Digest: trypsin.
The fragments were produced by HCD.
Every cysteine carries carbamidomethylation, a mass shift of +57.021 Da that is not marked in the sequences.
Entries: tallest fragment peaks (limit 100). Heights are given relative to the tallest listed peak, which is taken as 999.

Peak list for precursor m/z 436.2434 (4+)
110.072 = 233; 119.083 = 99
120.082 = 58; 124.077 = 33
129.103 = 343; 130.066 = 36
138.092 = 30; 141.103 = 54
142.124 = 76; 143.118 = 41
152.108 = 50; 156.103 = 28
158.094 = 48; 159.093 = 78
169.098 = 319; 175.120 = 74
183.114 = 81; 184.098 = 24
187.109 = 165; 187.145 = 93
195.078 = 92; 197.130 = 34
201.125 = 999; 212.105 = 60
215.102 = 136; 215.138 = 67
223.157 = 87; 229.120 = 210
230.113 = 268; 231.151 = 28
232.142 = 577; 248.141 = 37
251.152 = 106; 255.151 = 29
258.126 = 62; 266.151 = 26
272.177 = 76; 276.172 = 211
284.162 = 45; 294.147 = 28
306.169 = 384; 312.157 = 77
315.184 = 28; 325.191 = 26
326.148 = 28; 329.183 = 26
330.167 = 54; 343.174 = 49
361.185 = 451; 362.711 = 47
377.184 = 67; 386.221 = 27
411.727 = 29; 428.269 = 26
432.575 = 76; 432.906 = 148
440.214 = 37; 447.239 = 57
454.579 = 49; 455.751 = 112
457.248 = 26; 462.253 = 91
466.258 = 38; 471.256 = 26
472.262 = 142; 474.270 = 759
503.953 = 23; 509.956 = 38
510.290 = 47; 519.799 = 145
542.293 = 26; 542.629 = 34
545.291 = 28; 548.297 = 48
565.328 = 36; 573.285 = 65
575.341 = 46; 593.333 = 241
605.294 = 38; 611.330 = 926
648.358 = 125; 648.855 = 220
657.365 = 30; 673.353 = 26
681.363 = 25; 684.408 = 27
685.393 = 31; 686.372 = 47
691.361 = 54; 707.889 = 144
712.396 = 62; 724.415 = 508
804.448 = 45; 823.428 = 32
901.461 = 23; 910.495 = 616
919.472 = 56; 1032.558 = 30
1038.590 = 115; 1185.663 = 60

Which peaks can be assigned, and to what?
y1 +R 175.120
y2 +G 232.142
y3 +E 361.185
y4 +I 474.270
y5 +H 611.330
y5++ 306.169
y6 +I 724.415
y6++ 362.711
y7 +W 910.495
y7++ 455.751
y8 +K 1038.590
y8++ 519.799
y9 +F 1185.663
y9++ 593.333
y10++ +Q 657.365
y11++ +T 707.889
y11+++ 472.262
y12+++ +L 509.956
y13+++ +D 548.297
b2 +VD 215.102
y1-NH3 158.094
y3-H2O 343.174
y4-NH3 457.248
y7-NH3++ 447.239
y10-H2O++ 648.358
y10-NH3++ 648.855
a2 187.109
int(LT-CO) 187.145
int(LT-H2O) 197.130
int(DL-CO) 201.125
int(TQ-H2O) 212.105
int(LT) 215.138
int(IH-CO) 223.157
int(DL) 229.120
int(TQ) 230.113
int(IH) 251.152
int(FK) 276.172
int(DLT-H2O) 312.157
int(KW) 315.184
int(DLT) 330.167
int(TQF) 377.184
int(KWI) 428.269
int(FKW) 462.253
int(KWIH) 565.328
int(FKWI) 575.341
H immonium 110.072
F immonium 120.082
W immonium 159.093
y12+++ iso1 510.290

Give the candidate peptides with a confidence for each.
VDLTQFKWIHIEGR 0.99

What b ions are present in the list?
b2.

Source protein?
Ketohexokinase (KHK, P50053), residues 128 to 141.

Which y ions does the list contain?
y1, y2, y3, y4, y5, y6, y7, y8, y9, y10, y11, y12 and y13.